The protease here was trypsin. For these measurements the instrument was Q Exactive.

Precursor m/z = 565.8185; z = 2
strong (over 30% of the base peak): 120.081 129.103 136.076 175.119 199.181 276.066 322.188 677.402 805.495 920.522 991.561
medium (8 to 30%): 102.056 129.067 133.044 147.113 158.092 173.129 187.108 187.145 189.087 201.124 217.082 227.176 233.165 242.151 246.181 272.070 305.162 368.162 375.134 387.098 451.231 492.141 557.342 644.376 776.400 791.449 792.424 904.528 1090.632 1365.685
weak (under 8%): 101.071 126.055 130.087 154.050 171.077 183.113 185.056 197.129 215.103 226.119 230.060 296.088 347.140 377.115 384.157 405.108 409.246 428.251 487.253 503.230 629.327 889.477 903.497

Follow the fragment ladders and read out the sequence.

Converting the precursor at m/z 565.8185 (2+) to neutral mass gives 1129.622 Da.

In the y series, reading runs from the C-terminus and begins at water plus a proton (19.018):
y1 147.113: +128.095 = K
y2 246.181: +99.068 = V
y3 409.246: +163.065 = Y
y5 629.327: +220.081 = a gap that could be G + Y
y6 776.400: +147.073 = F
y7 889.477: +113.077 = L/I
Whole peptide (MH+) minus the last y ion: 241.15 = a gap that could be L/I + Q

For the b series, read from the N-terminus and start from a proton (1.007):
b ion 129.067: +128.060 = a gap that could be Q, or A + G
b ion 242.151: +113.084 = L/I

These singly charged ions give only part of the sequence: {128.060}LLF{220.081}YVK. Any L could be I.

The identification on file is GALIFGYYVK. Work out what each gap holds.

128.060 = GA (calculated 128.059)
220.081 = GY (calculated 220.085)
The peptide's calculated mass is 1129.617 Da.

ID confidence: firm
Fragment matches: 101.071 [a2] | 120.081 [imm(F)] | 129.067 [b2] | 129.103 [y1-18] | 130.087 [y1-17] | 136.076 [imm(Y)] | 147.113 [y1] | 242.151 [b3] | 246.181 [y2] | 409.246 [y3] | 629.327 [y5] | 776.400 [y6] | 889.477 [y7]
Probable co-eluting peptide: ISEC[Carbamidomethyl]DVADKLLEFR, 3+, precursor 565.62. Ions: 175.119 [y1] | 201.124 [b2] | 322.188 [y2] | 451.231 [y3] | 677.402 [y5] | 805.495 [y6] | 920.522 [y7] | 991.561 [y8] | 1090.632 [y9] | 1365.685 [y11]